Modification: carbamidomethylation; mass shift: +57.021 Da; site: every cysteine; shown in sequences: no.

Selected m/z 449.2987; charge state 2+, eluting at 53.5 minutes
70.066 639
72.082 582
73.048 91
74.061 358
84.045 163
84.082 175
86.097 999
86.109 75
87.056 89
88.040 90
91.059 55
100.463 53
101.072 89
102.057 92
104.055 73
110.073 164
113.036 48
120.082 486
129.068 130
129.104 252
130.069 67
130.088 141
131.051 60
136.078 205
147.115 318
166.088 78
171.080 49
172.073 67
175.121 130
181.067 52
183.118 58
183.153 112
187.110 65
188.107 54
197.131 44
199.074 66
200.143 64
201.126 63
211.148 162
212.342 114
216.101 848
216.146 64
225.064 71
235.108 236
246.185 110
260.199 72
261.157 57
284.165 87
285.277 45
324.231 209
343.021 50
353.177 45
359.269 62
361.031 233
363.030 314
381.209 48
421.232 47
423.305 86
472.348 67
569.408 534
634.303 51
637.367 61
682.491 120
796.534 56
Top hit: TNIPLLVK, high, 99%
Molecular formula: C42H76N10O11
Theoretical neutral mass: 896.5695 Da
Mass error: +14.8 ppm
Cleavages seen: 7 of 7
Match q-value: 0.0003
From protein: Importin-9 (IPO9, Q96P70)
Protein's organism: Homo sapiens
Residues whose order the peaks leave open: none
Assignments:
86.097 imm L/I
216.101 b2
70.066 imm P
72.082 imm V
569.408 y5
74.061 a1
147.115 y1
129.104 y1-H2O
324.231 int(IPL)
84.082 imm K-NH3
211.148 int(IP)
130.088 y1-NH3
682.491 y6
183.153 int(IP-CO)
246.185 y2
87.056 imm N
472.348 y4
199.074 b2-NH3
359.269 y3
796.534 y7
188.107 a2

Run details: The sample was taken from Homo sapiens. Sample conditions: strain: HK-2; material: cells. enzyme=trypsin. Spectra were acquired by HCD fragmentation; the instrument was Q Exactive.